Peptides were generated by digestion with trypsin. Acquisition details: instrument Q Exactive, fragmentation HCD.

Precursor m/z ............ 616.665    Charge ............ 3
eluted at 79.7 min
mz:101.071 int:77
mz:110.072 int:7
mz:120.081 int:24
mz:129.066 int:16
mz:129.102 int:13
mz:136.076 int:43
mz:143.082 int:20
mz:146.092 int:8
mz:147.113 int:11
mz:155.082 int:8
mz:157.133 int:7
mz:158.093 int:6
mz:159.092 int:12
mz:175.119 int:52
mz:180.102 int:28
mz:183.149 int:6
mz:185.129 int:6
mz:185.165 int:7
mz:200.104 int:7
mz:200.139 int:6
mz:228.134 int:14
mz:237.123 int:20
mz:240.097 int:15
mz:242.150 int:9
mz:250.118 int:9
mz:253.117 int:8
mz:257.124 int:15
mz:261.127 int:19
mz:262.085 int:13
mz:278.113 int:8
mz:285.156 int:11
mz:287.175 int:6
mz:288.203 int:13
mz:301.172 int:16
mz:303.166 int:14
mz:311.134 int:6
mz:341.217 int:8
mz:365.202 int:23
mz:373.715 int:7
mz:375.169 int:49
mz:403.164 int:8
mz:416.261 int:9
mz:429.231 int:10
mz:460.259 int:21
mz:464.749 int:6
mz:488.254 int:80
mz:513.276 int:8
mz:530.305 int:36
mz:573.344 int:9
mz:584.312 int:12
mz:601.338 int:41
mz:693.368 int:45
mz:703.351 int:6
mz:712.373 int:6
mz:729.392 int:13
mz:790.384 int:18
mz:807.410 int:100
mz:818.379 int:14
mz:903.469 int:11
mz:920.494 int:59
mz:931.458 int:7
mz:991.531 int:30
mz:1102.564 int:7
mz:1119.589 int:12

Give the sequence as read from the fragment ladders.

Neutral mass 1846.973 Da (precursor m/z 616.665, 3+).

Start at 19.018 (water plus a proton) and follow the y series from the C-terminus:
y1 175.119: +156.101 = R
y2 288.203: +113.084 = L/I
y3 416.261: +128.058 = Q
y4 530.305: +114.044 = N
y5 693.368: +163.063 = Y
y6 807.410: +114.042 = N
y7 920.494: +113.084 = L/I
y8 991.531: +71.037 = A
y9 1119.589: +128.058 = Q
What remains between the final y ion and the whole peptide (MH+)? 728.39 = residues not identified by this step

The b ions, taken from the N-terminus, build up from a proton (1.007):
b2 261.127: +260.120 = a gap, perhaps L/I + M(+15.99), or P + Y
b3 375.169: +114.042 = N
b4 488.254: +113.085 = L/I
b5 601.338: +113.084 = L/I
b6 729.392: +128.054 = Q

From these steps alone: <gap 260.120>NLLQQALNYNQLR. Any L could be I.

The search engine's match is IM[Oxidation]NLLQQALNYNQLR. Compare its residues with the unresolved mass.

- IM[Oxidation]: calculated 260.119, observed 260.120
Peptide mass: 1846.972 Da (calculated).

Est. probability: 99%
Fragment annotation:
101.071,immonium Q
136.076,immonium Y
157.133,int AL-CO
158.093,y1-NH3
175.119,y1
185.129,int AL
200.104,int QA
200.139,int NL-CO
228.134,int NL
242.150,int LQ
250.118,int NY-CO
257.124,int QQ
261.127,b2
262.085,int M[Oxidation]N
278.113,int NY
288.203,y2
341.217,int NLL
375.169,b3
416.261,y3
460.259,a4
488.254,b4
513.276,y4-NH3
530.305,y4
573.344,a5
584.312,b5-NH3
601.338,b5
693.368,y5
712.373,b6-NH3
729.392,b6
790.384,y6-NH3
807.410,y6
903.469,y7-NH3
920.494,y7
991.531,y8
1102.564,y9-NH3
1119.589,y9